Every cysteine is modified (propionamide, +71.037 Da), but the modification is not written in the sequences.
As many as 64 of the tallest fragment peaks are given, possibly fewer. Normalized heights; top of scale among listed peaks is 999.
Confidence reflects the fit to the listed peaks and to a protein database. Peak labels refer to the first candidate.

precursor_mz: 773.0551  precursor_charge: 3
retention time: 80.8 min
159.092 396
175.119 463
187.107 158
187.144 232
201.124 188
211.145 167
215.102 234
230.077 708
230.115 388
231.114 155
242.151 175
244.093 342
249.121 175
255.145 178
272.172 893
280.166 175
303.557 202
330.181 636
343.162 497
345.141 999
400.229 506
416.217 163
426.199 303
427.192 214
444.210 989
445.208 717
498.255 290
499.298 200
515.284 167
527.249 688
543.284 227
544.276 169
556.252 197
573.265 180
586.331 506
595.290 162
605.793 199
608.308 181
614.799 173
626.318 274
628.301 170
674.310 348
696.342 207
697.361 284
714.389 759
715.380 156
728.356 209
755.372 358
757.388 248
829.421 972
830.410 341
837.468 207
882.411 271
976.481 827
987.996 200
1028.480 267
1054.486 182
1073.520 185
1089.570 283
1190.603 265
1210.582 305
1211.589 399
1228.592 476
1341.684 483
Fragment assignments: y1+ = 175.119 | y2+ = 272.172 | y3+ = 400.229 | y4+ = 499.298 | y5+ = 586.331 | y6+ = 714.389 | y7+ = 829.421 | y8+ = 976.481 | y9+ = 1089.570 | y10+ = 1190.603 | y14++ = 837.468 | y16++ = 987.996 | b2+ = 230.077 | b3+ = 343.162 | b8+ = 1028.480 | b10+ = 1228.592 | b10++ = 614.799 | b11+ = 1341.684 | y2-NH3+ = 255.145 | y6-NH3+ = 697.361 | b10-H2O+ = 1210.582 | b10-NH3+ = 1211.589 | b10-H2O++ = 605.793 | int(SV) = 187.107 | int(VT) = 201.124 | int(DV) = 215.102 | int(DQ) = 244.093 | imm W = 159.092
Sequence: DNIDWLRDVTIFDQSVQPR
Certainty: 0.99
Modifications: none
Molecular formula: C102H157N29O33
Calculated mass: 2316.1499 Da
Precursor mass error: -2.8 ppm
Share of listed intensity explained: 51%
Bonds covered: 14 of 18
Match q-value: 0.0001
Taxon: Bos taurus
Observed mass: 2316.143 Da

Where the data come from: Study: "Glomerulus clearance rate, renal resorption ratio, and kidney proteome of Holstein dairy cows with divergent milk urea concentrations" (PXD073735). The material is from Bos taurus. The sample: strain: German Holstein; material: kidney cortex and medulla; medium: total mixed ration, 15% crude protein. The peptides result from digestion with trypsin. Data were collected on Q Exactive HF.